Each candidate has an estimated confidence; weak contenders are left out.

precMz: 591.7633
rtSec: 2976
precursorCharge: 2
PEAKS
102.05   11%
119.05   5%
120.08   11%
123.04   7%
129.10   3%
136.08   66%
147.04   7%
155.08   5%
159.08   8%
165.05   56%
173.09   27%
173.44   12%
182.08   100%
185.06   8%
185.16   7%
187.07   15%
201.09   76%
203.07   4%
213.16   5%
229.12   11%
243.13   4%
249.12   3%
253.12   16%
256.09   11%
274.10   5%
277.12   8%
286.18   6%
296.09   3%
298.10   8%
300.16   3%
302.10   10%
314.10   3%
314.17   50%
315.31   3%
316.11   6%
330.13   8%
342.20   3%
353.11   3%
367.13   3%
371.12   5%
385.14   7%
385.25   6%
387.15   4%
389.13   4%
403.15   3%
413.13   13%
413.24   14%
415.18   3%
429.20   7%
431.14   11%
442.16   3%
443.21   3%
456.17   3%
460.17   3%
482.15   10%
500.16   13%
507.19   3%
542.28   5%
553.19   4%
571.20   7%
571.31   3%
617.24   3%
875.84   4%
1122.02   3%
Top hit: AEIVEGEDSAY
Estimated probability: 99%
Close rivals: none found
PTMs: none | Formula: C50H75N11O22 | Precursor error: +2.7 ppm | Intensity explained: 68% | Organism: Homo sapiens | Measured neutral mass: 1181.512 Da | Order not shown by the fragments: A1-E2, G6-S9
Peak labels: 102.05 imm E | 136.08 imm Y | 159.08 SA internal | 173.09 a2 | 182.08 y1 | 185.06 DS-H2O internal | 185.16 IV-CO internal | 187.07 EG internal | 201.09 b2 | 203.07 DS internal | 213.16 IV internal | 229.12 VE internal | 243.13 EI internal | 253.12 y2 | 256.09 DSA-H2O internal | 274.10 DSA internal | 286.18 a3 | 298.10 EGE-H2O internal | 302.10 GED internal | 314.17 b3 | 316.11 EGE internal | 342.20 EIV internal | 385.25 a4 | 389.13 GEDS internal | 403.15 EDSA internal | 413.24 b4 | 415.18 VEGE internal | 431.14 EGED internal | 542.28 b5

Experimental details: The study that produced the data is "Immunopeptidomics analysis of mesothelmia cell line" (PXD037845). The origin of the sample is Homo sapiens. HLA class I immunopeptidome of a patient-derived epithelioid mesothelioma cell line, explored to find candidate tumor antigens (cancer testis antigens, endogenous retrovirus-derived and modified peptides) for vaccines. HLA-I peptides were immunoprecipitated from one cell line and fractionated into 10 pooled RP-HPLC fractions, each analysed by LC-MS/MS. No digest: the peptides were measured without adding a protease. Mass spectrometer: Orbitrap Fusion.